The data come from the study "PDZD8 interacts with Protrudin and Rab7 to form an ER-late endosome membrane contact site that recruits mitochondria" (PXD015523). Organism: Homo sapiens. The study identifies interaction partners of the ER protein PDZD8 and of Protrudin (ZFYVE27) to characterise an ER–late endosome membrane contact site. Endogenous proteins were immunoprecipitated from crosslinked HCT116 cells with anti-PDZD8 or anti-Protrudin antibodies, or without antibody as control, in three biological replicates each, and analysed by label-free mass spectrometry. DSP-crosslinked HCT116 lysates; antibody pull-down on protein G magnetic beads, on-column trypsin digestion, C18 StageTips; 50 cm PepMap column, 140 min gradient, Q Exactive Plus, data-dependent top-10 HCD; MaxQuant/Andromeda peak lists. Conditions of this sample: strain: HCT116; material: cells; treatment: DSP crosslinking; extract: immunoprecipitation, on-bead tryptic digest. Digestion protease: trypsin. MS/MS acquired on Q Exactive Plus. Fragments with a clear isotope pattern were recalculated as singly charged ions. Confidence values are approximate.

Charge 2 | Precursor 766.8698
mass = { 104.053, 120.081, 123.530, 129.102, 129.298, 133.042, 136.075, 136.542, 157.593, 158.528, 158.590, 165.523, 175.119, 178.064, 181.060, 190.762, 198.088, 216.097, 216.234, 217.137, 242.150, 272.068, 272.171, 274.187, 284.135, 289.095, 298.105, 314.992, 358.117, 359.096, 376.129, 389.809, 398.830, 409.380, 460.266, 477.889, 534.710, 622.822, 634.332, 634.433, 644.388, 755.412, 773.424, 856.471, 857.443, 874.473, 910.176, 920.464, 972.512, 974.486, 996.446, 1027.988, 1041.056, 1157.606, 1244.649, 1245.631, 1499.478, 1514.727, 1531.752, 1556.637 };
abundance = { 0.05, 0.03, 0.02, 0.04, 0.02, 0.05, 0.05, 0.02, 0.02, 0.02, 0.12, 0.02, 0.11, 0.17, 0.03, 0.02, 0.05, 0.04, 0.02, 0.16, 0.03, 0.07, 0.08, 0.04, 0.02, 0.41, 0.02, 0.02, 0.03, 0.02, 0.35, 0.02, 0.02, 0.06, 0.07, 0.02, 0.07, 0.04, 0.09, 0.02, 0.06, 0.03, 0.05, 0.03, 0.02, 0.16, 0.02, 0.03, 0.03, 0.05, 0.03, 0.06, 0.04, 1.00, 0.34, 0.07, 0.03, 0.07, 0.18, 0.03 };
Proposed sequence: C[+57.0215]QSPWTEALWVR 99%
Elemental formula: C69H101N19O19S
Calculated mass: 1531.7242 Da
Precursor error: +0.6 ppm
Source protein: Integrator complex assembly factor BRAT1 (BRAT1, Q6PJG6)
Protein positions: 228-239
Organism: Homo sapiens
Measured neutral mass: 1531.725 Da
Residues the ladder does not order: C1-Q2, P4-W5, A8-L9
Peaks accounted for:
- 175.119: y1
- 274.187: y2
- 460.266: y3
- 644.388: y5
- 773.424: y6
- 874.473: y7
- 1157.606: y9
- 1244.649: y10
- 622.822: y10++
- 289.095: b2
- 376.129: b3
- 755.412: y6-H2O
- 856.471: y7-H2O
- 857.443: y7-NH3
- 272.068: b2-NH3
- 358.117: b3-H2O
- 359.096: b3-NH3
- 133.042: a1
- 198.088: int. QS-H2O
- 216.097: int. QS